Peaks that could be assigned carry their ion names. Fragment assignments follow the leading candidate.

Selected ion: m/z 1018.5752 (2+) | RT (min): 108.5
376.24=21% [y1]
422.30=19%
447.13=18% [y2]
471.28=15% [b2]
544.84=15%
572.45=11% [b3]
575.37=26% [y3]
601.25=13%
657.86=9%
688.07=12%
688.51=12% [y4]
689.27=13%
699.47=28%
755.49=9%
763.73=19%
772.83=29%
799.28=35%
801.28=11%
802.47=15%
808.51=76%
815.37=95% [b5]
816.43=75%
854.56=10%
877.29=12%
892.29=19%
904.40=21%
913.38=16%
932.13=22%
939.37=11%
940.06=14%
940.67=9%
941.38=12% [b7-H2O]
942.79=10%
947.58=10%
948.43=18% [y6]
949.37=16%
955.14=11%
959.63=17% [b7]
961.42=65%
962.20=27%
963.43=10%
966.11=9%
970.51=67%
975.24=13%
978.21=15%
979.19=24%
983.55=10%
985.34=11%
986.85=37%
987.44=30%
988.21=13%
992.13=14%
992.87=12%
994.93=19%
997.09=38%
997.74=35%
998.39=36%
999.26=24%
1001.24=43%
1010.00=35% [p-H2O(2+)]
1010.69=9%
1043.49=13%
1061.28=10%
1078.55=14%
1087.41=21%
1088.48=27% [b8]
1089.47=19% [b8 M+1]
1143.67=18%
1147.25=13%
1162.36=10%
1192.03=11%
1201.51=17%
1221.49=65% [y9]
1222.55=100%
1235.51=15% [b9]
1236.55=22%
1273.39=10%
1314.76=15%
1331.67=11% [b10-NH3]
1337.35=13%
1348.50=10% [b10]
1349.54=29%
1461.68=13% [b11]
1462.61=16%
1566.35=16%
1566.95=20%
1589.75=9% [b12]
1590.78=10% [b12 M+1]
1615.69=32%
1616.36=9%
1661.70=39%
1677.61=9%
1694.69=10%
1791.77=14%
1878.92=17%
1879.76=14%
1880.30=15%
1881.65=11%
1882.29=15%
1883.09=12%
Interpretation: [TMT6plex]-LQTQDGSEFLLQAK[TMT6plex]
Est. probability: 99%
Modified residues: a TMT 6/10/11-plex tag on the N-terminus and a TMT 6/10/11-plex tag on K14; Elemental formula: C85[13C]8H152N20[15N]2O28; Theoretical neutral mass: 2035.1356 Da; Intensity explained: 21%; Backbone bonds with an ion: 10 of 13; Source protein: Spectrin beta chain (Sptbn4, Q8VIE5); Stretches of unproven order: L1-Q2, Q4-D5, G6-S7

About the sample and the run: Taxonomy: Mus musculus. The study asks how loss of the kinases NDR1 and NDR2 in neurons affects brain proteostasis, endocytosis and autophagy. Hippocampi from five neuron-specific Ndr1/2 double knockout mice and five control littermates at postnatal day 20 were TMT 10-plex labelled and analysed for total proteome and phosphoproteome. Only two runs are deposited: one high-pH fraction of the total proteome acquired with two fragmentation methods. Sample conditions: strain: C57BL/6J background; material: hippocampus; time: postnatal day 20; extract: total proteome (phospho-enrichment flow-through), high-pH reversed-phase fraction; tmt mix: 5 control and 5 Ndr1/2 double knockout hippocampi; fraction: high-pH fraction 4. Digestion of the proteins employed trypsin. MS/MS on Orbitrap Eclipse, fragmentation by CID. Fragments were measured at unit resolution, so match them within 0.5 m/z.